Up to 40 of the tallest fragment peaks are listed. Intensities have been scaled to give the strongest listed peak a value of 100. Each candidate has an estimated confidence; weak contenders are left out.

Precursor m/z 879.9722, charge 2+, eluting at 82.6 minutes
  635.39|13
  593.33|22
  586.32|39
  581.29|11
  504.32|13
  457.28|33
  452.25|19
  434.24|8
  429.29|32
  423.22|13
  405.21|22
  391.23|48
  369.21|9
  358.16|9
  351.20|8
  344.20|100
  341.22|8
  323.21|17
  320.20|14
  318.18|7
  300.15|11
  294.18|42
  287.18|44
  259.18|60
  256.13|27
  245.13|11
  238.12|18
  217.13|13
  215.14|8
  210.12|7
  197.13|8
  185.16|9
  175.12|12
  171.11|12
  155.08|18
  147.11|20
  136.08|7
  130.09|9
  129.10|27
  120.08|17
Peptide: [Delta:H(2)C(2)]-AGTLTELEDIWLPFK
Probability: 0.85
PTMs: an acetaldehyde adduct on the N-terminus; Monoisotopic mass: 1757.9240 Da; Precursor mass error: +3.3 ppm; Cleavages seen: 7 of 14; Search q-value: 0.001; Source protein: Tex protein, putative (TDE_1012, Q73NY8); Protein's organism: Treponema denticola; Precursor neutral mass: 1757.930 Da
Ions assigned: immonium F 120.08; y1-H2O 129.10; y1-NH3 130.09; y1 147.11; b2 155.08; b3-H2O 238.12; b3 256.13; y2 294.18; a4 341.22; b4-H2O 351.20; internal-LED 358.16; b4 369.21; y3 391.23; b5-H2O 452.25; y4 504.32; b6-H2O 581.29

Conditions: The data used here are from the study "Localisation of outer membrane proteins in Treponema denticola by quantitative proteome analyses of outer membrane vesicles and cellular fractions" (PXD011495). Sample from Treponema denticola ATCC 35405. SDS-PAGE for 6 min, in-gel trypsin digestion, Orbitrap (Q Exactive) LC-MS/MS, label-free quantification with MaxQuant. Sample conditions: strain: ATCC 35405. The digesting enzyme was trypsin. Which instrument? Q Exactive.